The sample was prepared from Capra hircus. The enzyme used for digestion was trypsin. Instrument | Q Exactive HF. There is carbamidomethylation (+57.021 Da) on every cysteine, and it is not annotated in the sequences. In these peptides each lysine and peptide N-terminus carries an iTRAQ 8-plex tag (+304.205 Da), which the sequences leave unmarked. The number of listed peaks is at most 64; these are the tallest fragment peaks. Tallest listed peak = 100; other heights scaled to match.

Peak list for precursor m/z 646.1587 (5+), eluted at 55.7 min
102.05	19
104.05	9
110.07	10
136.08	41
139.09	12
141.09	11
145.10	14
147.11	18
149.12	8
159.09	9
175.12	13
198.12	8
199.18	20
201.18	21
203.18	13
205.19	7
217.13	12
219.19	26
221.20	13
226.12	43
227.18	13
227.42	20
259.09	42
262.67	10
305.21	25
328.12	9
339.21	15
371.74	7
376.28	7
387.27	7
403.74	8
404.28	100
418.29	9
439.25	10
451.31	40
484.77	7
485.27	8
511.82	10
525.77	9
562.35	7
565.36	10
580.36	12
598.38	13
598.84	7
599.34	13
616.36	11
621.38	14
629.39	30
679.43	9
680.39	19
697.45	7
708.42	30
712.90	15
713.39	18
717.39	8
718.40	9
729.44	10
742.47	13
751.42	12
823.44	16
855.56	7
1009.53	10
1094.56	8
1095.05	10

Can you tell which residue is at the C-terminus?
Arginine, i.e. R.

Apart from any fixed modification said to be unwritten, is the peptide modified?
No modifications to list.

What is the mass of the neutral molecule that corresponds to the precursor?
(m/z − 1.00728) × 5 = 3225.757 Da.

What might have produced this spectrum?
VPQLLIAPFKEEDEWDSPHIVR
Est. probability: 0.99
Other contenders: n/a

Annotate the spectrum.
404.28 -> b1, 629.39 -> b3, 708.42 -> y6, 305.21 -> whole tag, 102.05 -> E immonium, 823.44 -> y7, 621.38 -> y5, 175.12 -> y1, 742.47 -> b4, 110.07 -> H immonium, 262.67 -> y4^2, 1009.53 -> y8, 159.09 -> W immonium, 1094.56 -> y15^2, 376.28 -> a1, 855.56 -> b5, 387.27 -> y3

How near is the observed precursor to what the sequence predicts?
Compared with the calculated m/z (646.1602), the error amounts to -2.4 ppm.

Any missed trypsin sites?
1 in total, after K10.

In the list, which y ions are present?
y1, y3, y4, y5, y6, y7, y8 and y15.